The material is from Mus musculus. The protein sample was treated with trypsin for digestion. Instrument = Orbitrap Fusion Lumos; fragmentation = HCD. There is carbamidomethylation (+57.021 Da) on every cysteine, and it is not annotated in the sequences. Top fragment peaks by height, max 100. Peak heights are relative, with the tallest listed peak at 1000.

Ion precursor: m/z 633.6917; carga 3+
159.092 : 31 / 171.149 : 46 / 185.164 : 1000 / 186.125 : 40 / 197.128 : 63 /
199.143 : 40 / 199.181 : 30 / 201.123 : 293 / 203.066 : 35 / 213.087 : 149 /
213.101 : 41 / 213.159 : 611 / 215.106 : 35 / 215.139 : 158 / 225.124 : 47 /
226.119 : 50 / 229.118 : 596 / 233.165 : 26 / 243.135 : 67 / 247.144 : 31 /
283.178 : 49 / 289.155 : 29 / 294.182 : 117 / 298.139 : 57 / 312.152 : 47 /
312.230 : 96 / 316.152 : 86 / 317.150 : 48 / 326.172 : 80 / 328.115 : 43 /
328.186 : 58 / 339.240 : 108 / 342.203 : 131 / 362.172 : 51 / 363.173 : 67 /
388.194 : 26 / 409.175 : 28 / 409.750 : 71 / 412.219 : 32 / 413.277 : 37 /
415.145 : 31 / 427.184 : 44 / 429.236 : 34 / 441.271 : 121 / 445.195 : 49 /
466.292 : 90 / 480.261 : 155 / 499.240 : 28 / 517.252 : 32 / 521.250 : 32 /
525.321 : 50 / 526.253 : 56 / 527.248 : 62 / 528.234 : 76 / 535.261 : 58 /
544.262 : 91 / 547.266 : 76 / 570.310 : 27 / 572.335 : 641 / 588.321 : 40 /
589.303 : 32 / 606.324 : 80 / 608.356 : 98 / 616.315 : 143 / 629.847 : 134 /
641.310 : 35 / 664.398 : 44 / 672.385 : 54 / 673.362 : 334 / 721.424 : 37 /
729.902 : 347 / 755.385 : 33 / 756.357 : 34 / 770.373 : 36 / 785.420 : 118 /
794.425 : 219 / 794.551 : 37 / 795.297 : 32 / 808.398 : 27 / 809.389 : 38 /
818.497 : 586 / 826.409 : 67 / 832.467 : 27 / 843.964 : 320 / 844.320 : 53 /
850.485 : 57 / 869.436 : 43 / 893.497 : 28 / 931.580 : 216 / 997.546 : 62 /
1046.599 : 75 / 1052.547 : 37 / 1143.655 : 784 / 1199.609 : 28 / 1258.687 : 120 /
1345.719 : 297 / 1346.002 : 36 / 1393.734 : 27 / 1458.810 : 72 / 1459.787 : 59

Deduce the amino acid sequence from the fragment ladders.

The precursor at m/z 633.6917 with charge 3+ has a neutral mass of 1898.053 Da.

The y series goes from the C-terminus, and its starting value is water plus a proton (19.018):
y2 294.182: +275.164 = a mass that would fit F + K
y3 480.261: +186.079 = W
y4 608.356: +128.095 = K
y6 818.497: +210.141 = a mass that would fit L/I + P
y7 931.580: +113.083 = L/I
y8 1046.599: +115.019 = D
y9 1143.655: +97.056 = P
y10 1258.687: +115.032 = D
y11 1345.719: +87.032 = S
y12 1458.810: +113.091 = L/I
The last y ion falls 440.25 short of MH+, which corresponds to a stretch that the mass alone does not identify

b series, N-terminal residue first, counted from a proton (1.007):
b2 213.159: +212.152 = a mass that would fit L/I + V
b3 312.230: +99.071 = V
b4 441.271: +129.041 = E

Together the steps give [gap 212.152]VELSDPDL[gap 210.141]KW[gap 275.164], with each open stretch written as its mass. L is written for L/I.

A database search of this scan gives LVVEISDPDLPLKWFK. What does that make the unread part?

212.152 = LV (calculated 212.152)
210.141 = PL (calculated 210.137)
275.164 = FK (calculated 275.163)
Total: 1898.055 Da calculated, 1898.053 Da from the precursor.

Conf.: very high
What each peak is: y2 = 294.182; y3 = 480.261; y4 = 608.356; y6 = 818.497; y6++ = 409.750; y7 = 931.580; y7++ = 466.292; y8 = 1046.599; y9 = 1143.655; y9++ = 572.335; y10 = 1258.687; y10++ = 629.847; y11 = 1345.719; y11++ = 673.362; y12 = 1458.810; y12++ = 729.902; y13++ = 794.425; y14++ = 843.964; y15++ = 893.497; b2 = 213.159; b3 = 312.230; b4 = 441.271; y13-H2O++ = 785.420; a2 = 185.164; a4 = 413.277; internal VV-CO = 171.149; internal VV = 199.143; internal IS = 201.123; internal SD = 203.066; internal DP = 213.087; internal EI-CO = 215.139; internal EI-H2O = 225.124; internal VE = 229.118; internal EI = 243.135; internal ISD-H2O = 298.139; internal ISD = 316.152; internal PDL = 326.172; internal DPD = 328.115; internal VVE = 328.186; internal PLK = 339.240; internal VEI = 342.203; internal SDPD = 415.145; internal VEIS = 429.236; internal EISD = 445.195; internal PLKW = 525.321; internal PLKWF = 672.385; W immonium = 159.092